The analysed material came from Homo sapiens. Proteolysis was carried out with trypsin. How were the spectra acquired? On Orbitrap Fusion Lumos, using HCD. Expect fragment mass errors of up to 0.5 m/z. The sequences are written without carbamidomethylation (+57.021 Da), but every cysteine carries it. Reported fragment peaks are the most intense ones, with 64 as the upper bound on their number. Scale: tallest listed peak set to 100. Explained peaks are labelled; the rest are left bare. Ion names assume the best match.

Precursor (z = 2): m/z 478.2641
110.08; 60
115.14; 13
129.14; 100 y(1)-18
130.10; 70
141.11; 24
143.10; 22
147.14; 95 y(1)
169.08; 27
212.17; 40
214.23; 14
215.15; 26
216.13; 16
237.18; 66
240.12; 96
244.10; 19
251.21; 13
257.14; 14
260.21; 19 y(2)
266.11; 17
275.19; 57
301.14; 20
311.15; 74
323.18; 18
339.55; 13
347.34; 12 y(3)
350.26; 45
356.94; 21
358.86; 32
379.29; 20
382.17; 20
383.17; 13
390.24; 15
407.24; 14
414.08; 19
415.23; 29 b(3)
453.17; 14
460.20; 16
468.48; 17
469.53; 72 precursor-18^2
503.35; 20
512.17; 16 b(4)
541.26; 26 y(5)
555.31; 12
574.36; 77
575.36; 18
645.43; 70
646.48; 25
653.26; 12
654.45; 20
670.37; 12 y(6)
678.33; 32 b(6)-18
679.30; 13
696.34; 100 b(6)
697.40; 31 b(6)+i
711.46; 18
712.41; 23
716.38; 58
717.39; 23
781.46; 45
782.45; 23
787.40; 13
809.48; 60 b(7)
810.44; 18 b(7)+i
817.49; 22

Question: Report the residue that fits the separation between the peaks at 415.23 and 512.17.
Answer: The spacing of 96.94 matches proline (P), whose residue mass is 97.05.

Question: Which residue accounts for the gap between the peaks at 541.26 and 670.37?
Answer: A difference of 129.11 is observed; it matches glutamate (E), residue mass 129.04.

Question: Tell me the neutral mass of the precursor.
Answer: Neutral mass: 954.514 Da; formula: (m/z − 1.00728) × 2.

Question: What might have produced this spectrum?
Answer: EREPPSIK, probability 0.99

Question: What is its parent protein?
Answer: Triadin (TRDN, Q13061), residues 586 to 593.

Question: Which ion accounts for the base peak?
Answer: Ion y(1)-18 is the peak at m/z 129.14: the last residue (K), charge 1+ after loss of water.

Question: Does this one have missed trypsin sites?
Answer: Yes, 1: after R2.

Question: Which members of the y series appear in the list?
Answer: y1, y2, y3, y5 and y6.